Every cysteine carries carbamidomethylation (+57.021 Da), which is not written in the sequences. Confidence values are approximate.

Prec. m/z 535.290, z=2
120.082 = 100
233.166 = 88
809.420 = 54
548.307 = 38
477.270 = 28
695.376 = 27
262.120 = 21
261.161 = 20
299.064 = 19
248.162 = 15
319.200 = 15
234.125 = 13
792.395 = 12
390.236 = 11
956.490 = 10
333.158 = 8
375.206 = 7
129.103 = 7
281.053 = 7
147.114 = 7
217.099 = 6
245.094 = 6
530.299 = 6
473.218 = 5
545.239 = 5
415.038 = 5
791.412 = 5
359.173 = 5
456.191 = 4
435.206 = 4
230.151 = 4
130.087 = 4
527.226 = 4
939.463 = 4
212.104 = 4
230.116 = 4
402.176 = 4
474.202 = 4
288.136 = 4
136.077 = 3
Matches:
* LFNFASAATK, almost certain
Elemental formula: C50H76N12O14 | Bonds covered: 9 of 9 | Source protein: Synapse-associated protein 1 (SYAP1, Q96A49) | Residues: 61-70 | Organism: Homo sapiens | Measured neutral mass: 1068.565 Da
Peak identities:
120.082 = 100 = immonium F
233.166 = 88 = a2
809.420 = 54 = y8
548.307 = 38 = y6
477.270 = 28 = y5
695.376 = 27 = y7
262.120 = 21 = int FN
261.161 = 20 = b2
299.064 = 19 = ?
248.162 = 15 = y2
319.200 = 15 = y3
234.125 = 13 = int FN-CO
792.395 = 12 = y8-NH3
390.236 = 11 = y4
956.490 = 10 = y9
333.158 = 8 = int NFA
375.206 = 7 = b3
129.103 = 7 = y1-H2O
281.053 = 7 = ?
147.114 = 7 = y1
217.099 = 6 = ?
245.094 = 6 = ?
530.299 = 6 = y6-H2O
473.218 = 5 = ?
545.239 = 5 = ?
415.038 = 5 = ?
791.412 = 5 = y8-H2O
359.173 = 5 = ?
456.191 = 4 = ?
435.206 = 4 = ?
230.151 = 4 = y2-H2O
130.087 = 4 = y1-NH3
527.226 = 4 = ?
939.463 = 4 = y9-NH3
212.104 = 4 = int ASA-H2O
230.116 = 4 = int ASA
402.176 = 4 = ?
474.202 = 4 = ?
288.136 = 4 = ?
136.077 = 3 = ?

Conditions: Derived from Homo sapiens. Tandem mass spectra were obtained by HCD.